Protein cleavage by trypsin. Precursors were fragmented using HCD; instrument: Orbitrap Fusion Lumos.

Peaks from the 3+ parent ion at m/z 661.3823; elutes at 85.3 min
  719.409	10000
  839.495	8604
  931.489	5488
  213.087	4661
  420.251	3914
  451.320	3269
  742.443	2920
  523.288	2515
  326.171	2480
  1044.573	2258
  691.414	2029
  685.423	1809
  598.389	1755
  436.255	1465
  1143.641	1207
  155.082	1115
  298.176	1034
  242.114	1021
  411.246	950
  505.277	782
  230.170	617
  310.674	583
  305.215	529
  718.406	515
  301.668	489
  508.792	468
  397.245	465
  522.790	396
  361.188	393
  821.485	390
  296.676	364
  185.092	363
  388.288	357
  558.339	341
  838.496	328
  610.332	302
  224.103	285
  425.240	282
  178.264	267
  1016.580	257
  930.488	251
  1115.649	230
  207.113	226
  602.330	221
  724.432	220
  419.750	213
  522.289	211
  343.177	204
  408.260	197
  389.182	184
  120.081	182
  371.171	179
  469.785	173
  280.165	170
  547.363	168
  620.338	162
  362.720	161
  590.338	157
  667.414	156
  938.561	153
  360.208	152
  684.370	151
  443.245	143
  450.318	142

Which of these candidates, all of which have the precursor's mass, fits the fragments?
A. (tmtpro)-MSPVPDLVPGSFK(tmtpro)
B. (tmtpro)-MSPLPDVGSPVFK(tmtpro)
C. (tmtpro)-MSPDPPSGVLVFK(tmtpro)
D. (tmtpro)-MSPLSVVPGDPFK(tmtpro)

The answer is A.

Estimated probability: 99%
Peaks accounted for: {"120.081": "imm. F", "155.082": "internal-PG", "185.092": "internal-SP", "213.087": "internal-PD", "224.103": "internal-PGS-H2O", "242.114": "internal-PGS", "305.215": "tag ion", "326.171": "internal-PDL", "362.720": "y4-H2O++", "389.182": "internal-PGSF", "408.260": "a1", "411.246": "y5-H2O++", "420.251": "y5++", "425.240": "internal-VPDL", "436.255": "b1", "451.320": "y1", "469.785": "y6++", "505.277": "b2-H2O", "522.289": "internal-PVPDL", "523.288": "b2", "598.389": "y2", "602.330": "b3-H2O", "620.338": "b3", "667.414": "y3-H2O", "685.423": "y3", "691.414": "a4", "719.409": "b4", "724.432": "y4-H2O", "742.443": "y4", "821.485": "y5-H2O", "839.495": "y5", "931.489": "b6", "938.561": "y6", "1016.580": "a7", "1044.573": "b7", "1115.649": "a8", "1143.641": "b8"}